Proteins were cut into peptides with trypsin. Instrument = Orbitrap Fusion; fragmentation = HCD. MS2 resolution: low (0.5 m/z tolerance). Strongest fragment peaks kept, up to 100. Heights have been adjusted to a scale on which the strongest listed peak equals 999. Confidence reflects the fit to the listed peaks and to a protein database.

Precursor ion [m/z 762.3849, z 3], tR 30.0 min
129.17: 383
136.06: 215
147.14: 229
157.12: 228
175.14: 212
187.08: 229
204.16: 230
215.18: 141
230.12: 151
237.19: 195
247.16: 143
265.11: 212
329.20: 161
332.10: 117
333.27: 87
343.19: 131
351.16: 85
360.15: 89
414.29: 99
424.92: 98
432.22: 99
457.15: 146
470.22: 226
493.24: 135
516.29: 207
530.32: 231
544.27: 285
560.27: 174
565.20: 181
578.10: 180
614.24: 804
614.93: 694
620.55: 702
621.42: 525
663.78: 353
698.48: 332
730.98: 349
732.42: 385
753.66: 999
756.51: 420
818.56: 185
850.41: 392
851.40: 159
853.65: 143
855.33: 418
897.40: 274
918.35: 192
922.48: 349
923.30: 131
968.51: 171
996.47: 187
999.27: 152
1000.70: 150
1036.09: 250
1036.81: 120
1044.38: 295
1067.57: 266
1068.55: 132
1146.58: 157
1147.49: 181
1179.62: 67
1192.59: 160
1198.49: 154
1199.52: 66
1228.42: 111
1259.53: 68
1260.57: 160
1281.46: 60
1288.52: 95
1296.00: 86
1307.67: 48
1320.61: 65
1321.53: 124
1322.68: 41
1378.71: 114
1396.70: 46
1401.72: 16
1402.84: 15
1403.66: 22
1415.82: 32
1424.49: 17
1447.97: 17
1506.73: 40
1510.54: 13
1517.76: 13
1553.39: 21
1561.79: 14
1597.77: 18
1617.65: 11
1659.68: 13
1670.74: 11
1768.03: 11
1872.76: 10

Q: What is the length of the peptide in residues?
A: 21 residues in total.

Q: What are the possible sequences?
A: ITAGVHAENGHMAVQLWHTGR - 99%

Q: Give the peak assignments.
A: 175.14 y1, 470.22 y4, 897.40 y7, 996.47 y8, 1067.57 y9, 1198.49 y10, 1506.73 y13, 753.66 y13++, 818.56 y14++, 922.48 y16++, 1000.70 y18++, 1036.09 y19++, 215.18 b2, 343.19 b4, 157.12 y1-H2O, 187.08 a2, 414.29 a5, 544.27 b11++ or b16+++, 756.51 precursor-H2O+++, 1068.55 y9 isotope, 1199.52 y10 isotope

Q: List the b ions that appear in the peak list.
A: b2 and b4.

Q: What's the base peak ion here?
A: The peak at m/z 753.66 is y13++: the last 13 residues (NGHMAVQLWHTGR), charge 2+.